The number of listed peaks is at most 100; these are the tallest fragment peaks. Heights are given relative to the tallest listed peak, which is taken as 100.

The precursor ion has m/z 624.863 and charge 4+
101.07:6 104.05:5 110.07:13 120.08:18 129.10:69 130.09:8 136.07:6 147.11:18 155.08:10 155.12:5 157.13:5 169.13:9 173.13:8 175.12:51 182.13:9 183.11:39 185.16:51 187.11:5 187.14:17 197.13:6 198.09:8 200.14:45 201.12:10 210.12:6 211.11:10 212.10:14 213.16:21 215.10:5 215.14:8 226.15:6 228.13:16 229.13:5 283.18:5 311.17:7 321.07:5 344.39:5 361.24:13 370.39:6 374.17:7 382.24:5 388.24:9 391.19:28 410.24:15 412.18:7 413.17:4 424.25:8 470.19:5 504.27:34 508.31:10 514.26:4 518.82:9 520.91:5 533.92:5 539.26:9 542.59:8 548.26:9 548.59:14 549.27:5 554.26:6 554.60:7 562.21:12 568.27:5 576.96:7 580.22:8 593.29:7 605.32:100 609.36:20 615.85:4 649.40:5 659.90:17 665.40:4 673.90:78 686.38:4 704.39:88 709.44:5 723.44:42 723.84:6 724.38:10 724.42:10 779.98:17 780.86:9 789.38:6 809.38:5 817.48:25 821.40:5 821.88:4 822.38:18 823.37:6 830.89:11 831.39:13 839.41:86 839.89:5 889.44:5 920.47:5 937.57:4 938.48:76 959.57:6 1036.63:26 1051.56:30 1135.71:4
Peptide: KMKPKPVQVPGGVVLVDDTFTIK
Confidence in the match: very high
Matched intensity: 40%
Cleavages seen: 11 of 22
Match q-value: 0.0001
Order not shown by the fragments: K1-K3, P4-Q8, P10-V13, T21-I22
Ion assignments: immonium Q = 101.07 | immonium M = 104.05 | immonium F = 120.08 | y1-H2O = 129.10 | b3 3+ = 130.09 | y1 = 147.11 | internal-PGG = 212.10 | internal-VPGG = 311.17 | y3 = 361.24 | b3 = 388.24 | internal-PGGVV = 410.24 | internal-PVQV = 424.25 | y4 = 508.31 | b9 2+ = 518.82 | y5 = 609.36 | b12-NH3 2+ = 615.85 | internal-PKPVQV = 649.40 | b13 2+ = 673.90 | b14 2+ = 723.44 | b15 2+ = 779.98 | y7-H2O = 821.40 | y7-NH3 = 822.38 | y7 = 839.41 | y8-H2O = 920.47 | b8 = 937.57 | y8 = 938.48 | b9 = 1036.63 | y9 = 1051.56
Probably co-isolated: QVSDGVAHIHASFNNTIVTITDR, charge 4, m/z 624.57; its peaks: y1 = 175.12 | b2 = 228.13 | y3 = 391.19 | y4 = 504.27 | y5 = 605.32 | y6 = 704.39

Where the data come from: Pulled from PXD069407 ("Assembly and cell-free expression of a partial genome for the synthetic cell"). A multicistronic plasmid carrying several genes relevant to a synthetic cell, forming a partial minimal genome, was expressed in the recombinant PURE cell-free system. Experimental condition: material: cell-free expression reaction (PURE system); time: 16 h at 37 °C; extract: tryptic digest. Enzyme: trypsin. Instrument used: Q Exactive.